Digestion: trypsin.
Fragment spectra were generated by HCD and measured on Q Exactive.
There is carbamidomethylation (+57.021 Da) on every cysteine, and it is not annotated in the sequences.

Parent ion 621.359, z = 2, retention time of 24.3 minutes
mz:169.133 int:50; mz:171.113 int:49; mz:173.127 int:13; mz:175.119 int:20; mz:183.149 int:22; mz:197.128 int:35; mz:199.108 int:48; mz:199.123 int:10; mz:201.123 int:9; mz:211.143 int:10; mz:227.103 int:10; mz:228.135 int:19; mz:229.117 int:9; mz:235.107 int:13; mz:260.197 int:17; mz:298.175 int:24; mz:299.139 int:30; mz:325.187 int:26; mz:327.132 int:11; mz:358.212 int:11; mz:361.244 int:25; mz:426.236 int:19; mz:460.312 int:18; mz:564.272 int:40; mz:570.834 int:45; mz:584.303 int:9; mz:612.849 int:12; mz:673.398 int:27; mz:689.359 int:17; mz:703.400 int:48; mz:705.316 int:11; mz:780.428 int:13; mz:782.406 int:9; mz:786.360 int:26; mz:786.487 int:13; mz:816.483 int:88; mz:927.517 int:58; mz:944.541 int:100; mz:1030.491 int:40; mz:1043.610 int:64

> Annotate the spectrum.
internal PV-CO at 169.13; a2 at 171.11; internal VT-CO at 173.13; internal PV at 197.13; b2 at 199.11; internal VT at 201.12; internal VQ at 228.14; internal EV at 229.12; y2 at 260.20; b3 at 298.18; internal PVQ at 325.19; y3 at 361.24; b4 at 426.24; y4 at 460.31; y10++ at 570.83; precursor-NH3++ at 612.85; y6 at 703.40; b7 at 782.41; y7 at 816.48; y8-NH3 at 927.52; y8 at 944.54; y9 at 1043.61

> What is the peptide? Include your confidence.
TPVQINEVTLK
Est. probability: 99%

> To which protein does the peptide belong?
Peptidyl-prolyl cis-trans isomerase (LOC104239434, A0A1U7XZF5, Nicotiana sylvestris), residues 221 to 231; the same sequence is also encoded elsewhere (other genes: 1).

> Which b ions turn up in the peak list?
b2, b3, b4 and b7.

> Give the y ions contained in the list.
y2, y3, y4, y6, y7, y8, y9 and y10.